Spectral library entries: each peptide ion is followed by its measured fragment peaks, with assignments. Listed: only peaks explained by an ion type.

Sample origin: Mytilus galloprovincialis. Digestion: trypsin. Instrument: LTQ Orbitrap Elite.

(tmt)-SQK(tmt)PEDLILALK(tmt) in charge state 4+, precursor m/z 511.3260
157.134	55	internal LA-CO
185.128	12	internal LA
227.103	10	internal PE
230.170	124	cleaved tag
317.202	19	b1
342.130	67	internal PED
376.276	305	y1
417.268	11	a2
489.360	261	y2
560.397	281	y3
673.481	123	y4
802.518	157	b3
1028.610	27	b5
1143.626	999	b6
1228.726	33	a7
1256.716	343	b7
1369.805	77	b8
1482.883	39	b9
Match confidence: confident

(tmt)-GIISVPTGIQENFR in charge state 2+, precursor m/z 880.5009
120.081	235	immonium F
175.119	371	y1
230.171	808	cleaved tag
238.120	112	internal PTG-H2O
256.130	144	internal PTG
259.196	195	a1
287.192	844	b1
305.162	160	y2-NH3
322.189	125	y2
369.213	137	internal PTGI
372.281	795	a2
400.276	659	b2
419.207	146	y3-NH3
436.231	171	y3
485.366	145	a3
497.272	122	internal PTGIQ
513.360	439	b3
572.399	104	a4
582.381	221	b4-H2O
600.392	999	b4
671.467	243	a5
681.451	84	b5-H2O
699.460	544	b5
863.439	116	y7
954.583	194	b8
1044.508	150	y9-NH3
1061.537	814	y9
1160.595	186	y10
1247.644	243	y11
1342.704	108	y12-H2O
1360.715	161	y12
1473.797	97	y13
Match confidence: confident

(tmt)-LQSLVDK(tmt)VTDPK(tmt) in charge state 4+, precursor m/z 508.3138
230.168	742	cleaved tag
315.257	93	a1
343.251	195	b1
376.273	294	y1
471.310	361	b2
473.289	154	internal DK(tmt)
473.324	999	y2
530.345	108	a3
540.331	188	b3-H2O
558.341	757	b3
572.356	109	internal VDK(tmt)
588.351	109	y3
643.429	169	a4
671.423	240	b4
885.511	99	b6
Match confidence: confident